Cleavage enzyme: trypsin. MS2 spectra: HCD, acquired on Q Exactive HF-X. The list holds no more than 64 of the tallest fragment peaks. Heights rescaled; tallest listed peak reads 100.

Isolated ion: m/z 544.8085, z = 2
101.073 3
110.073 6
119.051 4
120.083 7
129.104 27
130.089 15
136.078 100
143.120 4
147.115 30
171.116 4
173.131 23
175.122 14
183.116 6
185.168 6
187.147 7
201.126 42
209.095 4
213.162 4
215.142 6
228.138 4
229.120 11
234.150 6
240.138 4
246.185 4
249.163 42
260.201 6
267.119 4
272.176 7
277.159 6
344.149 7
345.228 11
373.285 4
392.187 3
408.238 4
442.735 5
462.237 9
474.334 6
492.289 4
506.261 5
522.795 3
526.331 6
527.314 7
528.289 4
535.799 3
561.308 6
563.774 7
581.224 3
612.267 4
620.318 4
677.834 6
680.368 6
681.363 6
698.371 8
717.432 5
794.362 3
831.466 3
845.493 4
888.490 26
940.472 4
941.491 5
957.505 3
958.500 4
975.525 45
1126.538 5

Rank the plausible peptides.
ISGNNETLIK - 0.99

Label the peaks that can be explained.
147.115: y(1), 260.201: y(2), 373.285: y(3), 474.334: y(4), 717.432: y(6), 831.466: y(7), 888.490: y(8), 975.525: y(9), 201.126: b(2), 129.104: y(1)-H2O, 130.089: y(1)-NH3, 957.505: y(9)-H2O, 958.500: y(9)-NH3, 183.116: b(2)-H2O, 240.138: b(3)-H2O, 173.131: a(2), 535.799: precursor-H2O 2+
Apparently also in the isolation window: YLDIDANQHVNNSK [z=3] - 234.150: y(2), 277.159: b(2), 392.187: b(3), 462.237: y(4), 561.308: y(5), 698.371: y(6), 940.472: y(8), 1126.538: y(10)